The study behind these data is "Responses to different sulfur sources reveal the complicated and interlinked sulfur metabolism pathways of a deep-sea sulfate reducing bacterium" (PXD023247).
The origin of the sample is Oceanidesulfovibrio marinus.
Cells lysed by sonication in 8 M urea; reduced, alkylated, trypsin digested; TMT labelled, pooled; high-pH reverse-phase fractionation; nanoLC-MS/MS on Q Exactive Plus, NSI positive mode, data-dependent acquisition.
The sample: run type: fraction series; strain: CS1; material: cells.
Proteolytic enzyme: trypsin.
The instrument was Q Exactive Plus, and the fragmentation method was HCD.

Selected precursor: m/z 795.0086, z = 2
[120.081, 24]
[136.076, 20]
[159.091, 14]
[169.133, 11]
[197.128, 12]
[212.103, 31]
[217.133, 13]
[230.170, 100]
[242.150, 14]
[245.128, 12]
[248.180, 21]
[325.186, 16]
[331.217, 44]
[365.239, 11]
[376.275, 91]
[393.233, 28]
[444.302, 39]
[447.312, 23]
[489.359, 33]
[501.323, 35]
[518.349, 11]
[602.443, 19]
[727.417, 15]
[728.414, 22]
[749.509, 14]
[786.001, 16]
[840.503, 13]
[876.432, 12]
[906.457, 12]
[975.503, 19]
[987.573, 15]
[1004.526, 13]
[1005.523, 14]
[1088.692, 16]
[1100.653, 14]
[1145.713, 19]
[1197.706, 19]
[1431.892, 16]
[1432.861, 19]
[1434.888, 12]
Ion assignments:
  376.275 y1
  489.359 y2
  602.443 y3
  749.509 y4
  1088.692 y7
  1145.713 y8
  331.217 b1
  444.302 b2
  501.323 b3
  727.417 b5
  840.503 b6
  987.573 b7
  1100.653 b8
  786.001 precursor-H2O^2
  120.081 imm. F
  230.170 intact tag
Peptide candidates:
1. [+229.1629]-TLGPELFIIK[+229.1629], secure
Modified residues: a TMT 6/10/11-plex tag on the N-terminus and a TMT 6/10/11-plex tag on K10
Calculated monoisotopic mass: 1588.0006 Da
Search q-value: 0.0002
Protein match: N-(5'-phosphoribosyl)anthranilate isomerase (trpF, A0ABX6NEM7)
Position in protein: 102-111
Protein's organism: Oceanidesulfovibrio marinus
Precursor neutral mass: 1588.003 Da
Order not shown by the fragments: P4-E5